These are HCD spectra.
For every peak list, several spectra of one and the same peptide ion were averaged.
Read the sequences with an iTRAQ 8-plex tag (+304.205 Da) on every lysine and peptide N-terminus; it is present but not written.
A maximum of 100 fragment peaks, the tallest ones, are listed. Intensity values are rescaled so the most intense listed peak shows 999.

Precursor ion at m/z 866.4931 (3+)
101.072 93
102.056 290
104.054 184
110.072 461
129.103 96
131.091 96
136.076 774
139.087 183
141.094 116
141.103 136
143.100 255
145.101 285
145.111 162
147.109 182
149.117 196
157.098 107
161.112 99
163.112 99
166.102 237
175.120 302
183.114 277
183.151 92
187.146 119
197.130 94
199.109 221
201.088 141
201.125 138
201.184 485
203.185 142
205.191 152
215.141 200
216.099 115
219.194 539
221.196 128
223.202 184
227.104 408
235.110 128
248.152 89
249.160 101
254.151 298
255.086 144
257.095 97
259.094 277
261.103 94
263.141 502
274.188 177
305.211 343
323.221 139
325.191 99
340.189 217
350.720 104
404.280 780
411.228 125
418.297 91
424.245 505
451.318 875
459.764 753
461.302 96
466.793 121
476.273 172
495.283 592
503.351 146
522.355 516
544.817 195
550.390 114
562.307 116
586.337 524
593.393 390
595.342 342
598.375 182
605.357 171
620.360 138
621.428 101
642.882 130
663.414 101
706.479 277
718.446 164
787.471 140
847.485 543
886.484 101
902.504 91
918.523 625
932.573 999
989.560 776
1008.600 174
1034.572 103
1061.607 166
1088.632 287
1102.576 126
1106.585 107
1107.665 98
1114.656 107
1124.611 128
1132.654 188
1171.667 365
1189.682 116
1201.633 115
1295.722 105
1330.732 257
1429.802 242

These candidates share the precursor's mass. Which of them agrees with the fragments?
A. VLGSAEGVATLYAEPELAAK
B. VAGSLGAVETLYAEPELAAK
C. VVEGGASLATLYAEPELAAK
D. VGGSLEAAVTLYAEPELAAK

D - VGGSLEAAVTLYAEPELAAK.

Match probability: 99%
Peak identities: 451.318 y1 | 522.355 y2 | 593.393 y3 | 706.479 y4 | 932.573 y6 | 466.793 y6^2 | 1061.607 y7 | 1132.654 y8 | 1295.722 y9 | 404.280 b1 | 461.302 b2 | 605.357 b4 | 718.446 b5 | 847.485 b6 | 918.523 b7 | 989.560 b8 | 1088.632 b9 | 1189.682 b10 | 1114.656 y8-H2O | 1171.667 b10-H2O | 340.189 int(PEL) | 411.228 int(PELA) | 102.056 immonium E | 136.076 immonium Y | 305.211 whole tag